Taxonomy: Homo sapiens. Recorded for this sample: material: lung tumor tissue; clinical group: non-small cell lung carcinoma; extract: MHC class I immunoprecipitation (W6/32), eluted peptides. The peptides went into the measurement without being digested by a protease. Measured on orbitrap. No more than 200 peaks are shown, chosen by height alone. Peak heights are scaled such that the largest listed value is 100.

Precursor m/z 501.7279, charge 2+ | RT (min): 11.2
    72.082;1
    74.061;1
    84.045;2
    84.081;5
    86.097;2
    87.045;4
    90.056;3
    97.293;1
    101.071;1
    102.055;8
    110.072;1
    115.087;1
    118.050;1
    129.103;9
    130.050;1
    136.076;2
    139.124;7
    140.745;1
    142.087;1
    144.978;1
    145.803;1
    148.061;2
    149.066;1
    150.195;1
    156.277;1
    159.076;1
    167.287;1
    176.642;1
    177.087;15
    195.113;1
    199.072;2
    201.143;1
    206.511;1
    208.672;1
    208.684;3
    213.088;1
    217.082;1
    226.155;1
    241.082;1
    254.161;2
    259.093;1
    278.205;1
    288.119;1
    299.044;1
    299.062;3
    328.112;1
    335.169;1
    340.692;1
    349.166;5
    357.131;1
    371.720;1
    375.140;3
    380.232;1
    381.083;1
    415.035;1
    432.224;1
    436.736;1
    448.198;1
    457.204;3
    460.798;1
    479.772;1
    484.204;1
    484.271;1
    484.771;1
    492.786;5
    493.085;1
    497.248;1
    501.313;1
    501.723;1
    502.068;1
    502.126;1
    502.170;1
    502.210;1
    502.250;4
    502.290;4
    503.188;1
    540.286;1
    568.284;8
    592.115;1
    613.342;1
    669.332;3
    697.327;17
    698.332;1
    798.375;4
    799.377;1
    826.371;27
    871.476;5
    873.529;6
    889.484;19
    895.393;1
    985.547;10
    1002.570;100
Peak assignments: y1 (90.056) | y2 (177.087) | b2 (254.161) | b5 (497.248) | b6 (568.284) | b7 (697.327) | b7^2 (349.166) | b8 (826.371) | b9^2 (457.204) | y2-H2O (159.076) | y3-H2O (288.119) | b9-H2O (895.393) | b9-H2O^2 (448.198) | a6 (540.286) | a7 (669.332) | a8 (798.375) | imm E-H2O (84.045) | imm E (102.055) | b7+i (698.332) | a8+i (799.377)
Plausible peptides:
1) PREGGAEESA (very high)
Mods: none
Theoretical neutral mass: 1001.4414 Da
Intensity explained: 31%
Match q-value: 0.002
Source protein: Protein transport protein Sec24C (SEC24C, P53992)
Position in protein: 535-544
Protein's organism: Homo sapiens
Observed mass: 1001.441 Da
Order taken from the database: P1-R2, E3-G5